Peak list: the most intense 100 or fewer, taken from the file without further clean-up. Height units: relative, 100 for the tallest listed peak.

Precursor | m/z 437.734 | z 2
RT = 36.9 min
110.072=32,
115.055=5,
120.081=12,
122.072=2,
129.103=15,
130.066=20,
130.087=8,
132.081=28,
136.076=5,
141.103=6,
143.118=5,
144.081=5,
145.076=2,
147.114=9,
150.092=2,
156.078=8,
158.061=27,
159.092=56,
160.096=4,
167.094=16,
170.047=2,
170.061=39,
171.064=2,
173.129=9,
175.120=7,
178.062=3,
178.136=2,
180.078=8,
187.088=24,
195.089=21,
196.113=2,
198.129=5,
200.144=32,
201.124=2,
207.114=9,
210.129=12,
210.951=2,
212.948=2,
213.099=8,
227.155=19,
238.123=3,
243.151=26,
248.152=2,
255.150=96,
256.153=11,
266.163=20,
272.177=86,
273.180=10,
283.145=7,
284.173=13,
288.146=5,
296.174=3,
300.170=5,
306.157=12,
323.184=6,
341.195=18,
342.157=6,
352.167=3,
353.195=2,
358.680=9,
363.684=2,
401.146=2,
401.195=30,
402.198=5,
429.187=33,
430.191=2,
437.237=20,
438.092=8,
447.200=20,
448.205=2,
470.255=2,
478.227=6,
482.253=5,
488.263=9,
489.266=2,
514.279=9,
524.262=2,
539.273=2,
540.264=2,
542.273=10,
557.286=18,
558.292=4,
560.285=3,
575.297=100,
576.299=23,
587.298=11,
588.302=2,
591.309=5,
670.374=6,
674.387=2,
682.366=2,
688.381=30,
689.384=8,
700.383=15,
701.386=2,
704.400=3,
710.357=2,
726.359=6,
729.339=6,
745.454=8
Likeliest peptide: WISFGHK [98%]
Molecular formula: C43H59N11O9
Monoisotopic mass: 873.4497 Da
Matched intensity: 43%
Bond coverage: 6 of 6
Neutral mass: 873.453 Da
Order not fixed by the main ion series: none
Marked peaks:
immonium H	110.072
immonium F	120.081
y(1)-H2O	129.103
y(1)-NH3	130.087
y(1)	147.114
immonium W	159.092
immonium W M+1	160.096
y(2)-H2O	266.163
a(2)	272.177
a(2) M+1	273.180
y(2)	284.173
b(2)	300.170
y(3)-H2O	323.184
y(3)	341.195
internal FGH	342.157
internal SFGH	429.187
internal SFGH M+1	430.191
y(4)-H2O	470.255
y(4)	488.263
y(4) M+1	489.266
y(5)-H2O	557.286
y(5)-H2O M+1	558.292
y(5)	575.297
y(5) M+1	576.299
y(6)-H2O	670.374
y(6)	688.381
y(6) M+1	689.384

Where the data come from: The sample was sourced from Homo sapiens. The spectra were recorded with HCD fragmentation.